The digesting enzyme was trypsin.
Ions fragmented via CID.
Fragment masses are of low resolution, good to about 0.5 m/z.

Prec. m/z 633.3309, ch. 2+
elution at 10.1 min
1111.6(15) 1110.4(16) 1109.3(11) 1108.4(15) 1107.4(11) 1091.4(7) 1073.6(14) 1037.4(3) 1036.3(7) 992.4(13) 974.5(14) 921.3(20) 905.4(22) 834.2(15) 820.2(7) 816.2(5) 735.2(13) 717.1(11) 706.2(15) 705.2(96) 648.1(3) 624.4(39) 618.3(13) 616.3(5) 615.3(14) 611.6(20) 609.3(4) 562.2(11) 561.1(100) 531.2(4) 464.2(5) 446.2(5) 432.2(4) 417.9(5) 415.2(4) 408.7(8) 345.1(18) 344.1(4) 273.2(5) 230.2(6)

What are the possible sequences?
1) [TMT6plex]-DTDSSVASVR, probability 99%

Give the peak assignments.
432.2 y_4 | 531.2 y_5 | 618.3 y_6 | 705.2 y_7 | 820.2 y_8 | 921.3 y_9 | 345.1 b_1 | 446.2 b_2 | 561.1 b_3 | 648.1 b_4 | 735.2 b_5 | 834.2 b_6 | 905.4 b_7 | 992.4 b_8 | 1091.4 b_9 | 415.2 y_4-NH3 | 717.1 b_5-H2O | 816.2 b_6-H2O | 974.5 b_8-H2O | 624.4 p-H2O++ | 562.2 b_3 isotope | 706.2 y_7 isotope

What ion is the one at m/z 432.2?
The peak at m/z 432.2 is the ion y_4, which here means the last 4 residues (ASVR), charge 1+.

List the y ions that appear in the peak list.
y4, y5, y6, y7, y8 and y9.

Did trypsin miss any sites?
No missed sites.